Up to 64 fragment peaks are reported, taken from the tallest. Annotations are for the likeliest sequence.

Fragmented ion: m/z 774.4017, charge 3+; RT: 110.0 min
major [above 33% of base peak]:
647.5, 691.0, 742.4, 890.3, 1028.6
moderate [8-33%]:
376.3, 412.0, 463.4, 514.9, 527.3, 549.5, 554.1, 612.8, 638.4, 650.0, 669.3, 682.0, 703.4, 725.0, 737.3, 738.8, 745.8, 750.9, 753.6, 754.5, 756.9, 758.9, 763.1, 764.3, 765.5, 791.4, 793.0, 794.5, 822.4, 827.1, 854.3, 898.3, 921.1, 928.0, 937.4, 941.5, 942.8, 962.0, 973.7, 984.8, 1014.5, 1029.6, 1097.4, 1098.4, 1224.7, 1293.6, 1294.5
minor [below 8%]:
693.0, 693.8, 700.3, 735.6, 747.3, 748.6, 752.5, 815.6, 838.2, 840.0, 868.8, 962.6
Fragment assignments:
y1 +K(tmt): 376.3
y2 +S: 463.4
y5 +PM(ox)D: 822.4
y6 +D: 937.4
y7 +C(cam): 1097.4
y7²⁺: 549.5
y9 +PV: 1293.6
y9²⁺: 647.5
y10²⁺ +S: 691.0
y11²⁺ +F: 764.3
y12²⁺ +G: 793.0
b3 +(tmt)-SPL: 527.3
b5 +PL: 737.3
b6 +G: 794.5
b7 +F: 941.5
b8 +S: 1028.6
b8²⁺: 514.9
b10 +PV: 1224.7
b10²⁺: 612.8
b11²⁺ +C(cam): 693.0
b16²⁺: 973.7
b15-H2O²⁺: 921.1
b8+i: 1029.6
y9+i: 1294.5
Peptide candidates:
#1 (tmt)-SPLPLGFSPVC(cam)DPM(ox)DSK(tmt) (0.99)
Modifications: a TMT 6/10/11-plex tag on the N-terminus, carbamidomethylation on C11, oxidation on M14 and a TMT 6/10/11-plex tag on K17; Theoretical neutral mass: 2320.1849 Da; Error: -0.7 ppm; Explained intensity: 49%; Cleavages seen: 10 of 16; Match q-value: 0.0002; Source protein: Multivesicular body subunit 12A (MVB12A, Q96EY5); Taxon: Homo sapiens

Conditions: organism=Homo sapiens. Proteins were cut into peptides with trypsin. Instrument and fragmentation method: Orbitrap Fusion Lumos, CID. Fragment tolerance: 0.5 m/z.